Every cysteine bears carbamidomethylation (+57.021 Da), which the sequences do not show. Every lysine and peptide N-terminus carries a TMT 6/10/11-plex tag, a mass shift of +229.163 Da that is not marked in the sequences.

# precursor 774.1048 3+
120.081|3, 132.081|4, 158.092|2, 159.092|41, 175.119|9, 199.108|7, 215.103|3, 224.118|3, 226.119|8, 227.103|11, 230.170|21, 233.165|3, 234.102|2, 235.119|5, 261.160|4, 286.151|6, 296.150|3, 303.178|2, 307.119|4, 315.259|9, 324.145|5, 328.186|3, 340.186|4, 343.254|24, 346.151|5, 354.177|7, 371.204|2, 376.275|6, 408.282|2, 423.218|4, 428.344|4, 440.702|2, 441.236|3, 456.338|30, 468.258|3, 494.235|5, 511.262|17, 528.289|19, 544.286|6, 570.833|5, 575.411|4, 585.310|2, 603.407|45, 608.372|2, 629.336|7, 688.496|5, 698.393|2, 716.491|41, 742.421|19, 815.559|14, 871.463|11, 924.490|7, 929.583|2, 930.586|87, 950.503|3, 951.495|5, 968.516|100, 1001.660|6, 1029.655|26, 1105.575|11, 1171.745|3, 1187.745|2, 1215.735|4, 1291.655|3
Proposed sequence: LIFIVDVWHPELTPQQR [0.99]
Modified residues: only the fixed ones
Calculated monoisotopic mass: 2319.2942 Da
Precursor error: -0.7 ppm
Share of listed intensity explained: 91%
Bonds covered: 15 of 16
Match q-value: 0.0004
Taxon: Homo sapiens
Order taken from the database: P14-Q15
Interpreted peaks:
- 968.516: y8
- 930.586: b6
- 603.407: b3
- 159.092: Imm-W
- 716.491: b4
- 456.338: b2
- 1029.655: b7
- 343.254: b1
- 230.170: whole tag
- 742.421: y6
- 528.289: y4
- 511.262: y4-NH3
- 815.559: b5
- 227.103: int(PE)
- 871.463: y7
- 1105.575: y9
- 175.119: y1
- 315.259: a1
- 226.119: int(PQ)
- 629.336: y5
- 199.108: int(TP)
- 354.177: int(PQQ)
- 544.286: y9-H2O++
- 1001.660: a7
- 286.151: y2-NH3
- 951.495: y8-NH3
- 324.145: int(WH)
- 235.119: int(HP)
- 688.496: a4
- 340.186: int(PEL)
- 1215.735: b8
- 428.344: a2
- 575.411: a3
- 261.160: int(IF)
- 215.103: int(VD)
- 120.081: Imm-F
- 1291.655: y10
- 950.503: y8-H2O
- 441.236: int(PELT)
- 328.186: int(IVD)
- 233.165: int(IF-CO)
- 296.150: int(WH-CO)
- 1187.745: a8
- 158.092: y1-NH3
- 303.178: y2

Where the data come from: Species of origin: Homo sapiens. Sample details: material: lung tissue; clinical group: never-smoker lung adenocarcinoma without EGFR or ALK alteration; extract: tryptic peptides, high-pH reversed-phase fraction, global proteome; fraction: 2. Digestion: trypsin. The measurements used Q Exactive as the mass spectrometer and HCD for fragmentation.